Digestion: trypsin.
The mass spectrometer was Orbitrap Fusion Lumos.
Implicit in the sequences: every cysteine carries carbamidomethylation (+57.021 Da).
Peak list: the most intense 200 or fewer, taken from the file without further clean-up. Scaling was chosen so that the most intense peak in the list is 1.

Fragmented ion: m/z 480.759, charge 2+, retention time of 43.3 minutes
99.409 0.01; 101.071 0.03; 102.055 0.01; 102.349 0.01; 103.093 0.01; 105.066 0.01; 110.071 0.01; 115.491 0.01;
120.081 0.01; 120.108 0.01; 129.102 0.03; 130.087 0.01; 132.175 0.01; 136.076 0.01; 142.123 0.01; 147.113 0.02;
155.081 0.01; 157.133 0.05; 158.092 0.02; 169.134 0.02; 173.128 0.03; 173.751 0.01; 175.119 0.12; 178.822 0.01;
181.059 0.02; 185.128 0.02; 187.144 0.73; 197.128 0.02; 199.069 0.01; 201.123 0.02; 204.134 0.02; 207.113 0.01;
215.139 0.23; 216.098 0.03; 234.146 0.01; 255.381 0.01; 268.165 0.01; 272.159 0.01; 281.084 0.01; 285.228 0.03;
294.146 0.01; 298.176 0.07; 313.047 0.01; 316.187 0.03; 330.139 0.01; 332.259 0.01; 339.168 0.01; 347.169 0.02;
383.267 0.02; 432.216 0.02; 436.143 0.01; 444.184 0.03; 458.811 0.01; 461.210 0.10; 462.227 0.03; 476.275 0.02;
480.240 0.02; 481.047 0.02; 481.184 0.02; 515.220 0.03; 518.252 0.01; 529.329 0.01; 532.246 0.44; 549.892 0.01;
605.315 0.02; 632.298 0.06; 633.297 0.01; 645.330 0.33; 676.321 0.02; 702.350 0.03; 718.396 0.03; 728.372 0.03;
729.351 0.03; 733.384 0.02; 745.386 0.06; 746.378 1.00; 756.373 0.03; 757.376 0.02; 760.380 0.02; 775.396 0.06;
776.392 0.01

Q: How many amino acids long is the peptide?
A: It contains 9 residues.

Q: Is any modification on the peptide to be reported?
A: No, nothing to report.

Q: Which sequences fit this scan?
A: TLTLANGDR
Confidence: 99%

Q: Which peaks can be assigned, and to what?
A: 157.133: int. LA-CO; 158.092: y1-NH3; 175.119: y1; 185.128: int. LA; 187.144: a2; 197.128: b2-H2O; 215.139: b2; 298.176: b3-H2O; 316.187: b3; 330.139: y3-NH3; 347.169: y3; 444.184: y4-NH3; 461.210: y4; 515.220: y5-NH3; 532.246: y5; 645.330: y6; 728.372: y7-H2O; 729.351: y7-NH3; 746.378: y7

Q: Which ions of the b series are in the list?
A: b2 and b3.